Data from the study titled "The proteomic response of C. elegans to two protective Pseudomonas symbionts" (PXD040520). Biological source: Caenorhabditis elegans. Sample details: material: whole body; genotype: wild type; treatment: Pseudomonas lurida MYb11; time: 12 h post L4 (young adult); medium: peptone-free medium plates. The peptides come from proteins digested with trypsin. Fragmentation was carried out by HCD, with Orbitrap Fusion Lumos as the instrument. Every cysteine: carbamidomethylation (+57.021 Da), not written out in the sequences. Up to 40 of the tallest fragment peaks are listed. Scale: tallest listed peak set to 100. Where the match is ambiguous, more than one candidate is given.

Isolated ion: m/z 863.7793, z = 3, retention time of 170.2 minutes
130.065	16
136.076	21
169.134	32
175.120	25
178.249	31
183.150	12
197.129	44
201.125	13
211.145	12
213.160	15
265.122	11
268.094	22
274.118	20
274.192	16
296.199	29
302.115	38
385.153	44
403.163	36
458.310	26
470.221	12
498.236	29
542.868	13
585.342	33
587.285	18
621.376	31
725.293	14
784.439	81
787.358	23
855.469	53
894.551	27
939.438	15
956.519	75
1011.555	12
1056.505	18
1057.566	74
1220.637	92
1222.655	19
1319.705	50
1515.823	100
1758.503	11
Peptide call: DWTLAEASTVPVVYTTAYYALVR
Probability correct: 99%
Mods: none
Chemical formula: C121H181N27O36
Explained intensity: 80%
Protein match: Fatty acid synthase (fasn-1, P91871)
Location: 1729-1751
Taxon: Caenorhabditis elegans
Assignments:
m/z 136.076: Imm-Y
m/z 169.134: internal VP-CO
m/z 175.120: y_1
m/z 197.129: internal VP
m/z 201.125: internal TV
m/z 213.160: internal LV
m/z 265.122: internal YT
m/z 274.118: a_2
m/z 274.192: y_2
m/z 296.199: internal VPV
m/z 302.115: b_2
m/z 385.153: b_3-H2O
m/z 403.163: b_3
m/z 458.310: y_4
m/z 498.236: b_4-H2O
m/z 587.285: b_5
m/z 621.376: y_5
m/z 784.439: y_6
m/z 787.358: b_7
m/z 855.469: y_7
m/z 956.519: y_8
m/z 1056.505: b_10-H2O
m/z 1057.566: y_9
m/z 1220.637: y_10
m/z 1319.705: y_11
m/z 1515.823: y_13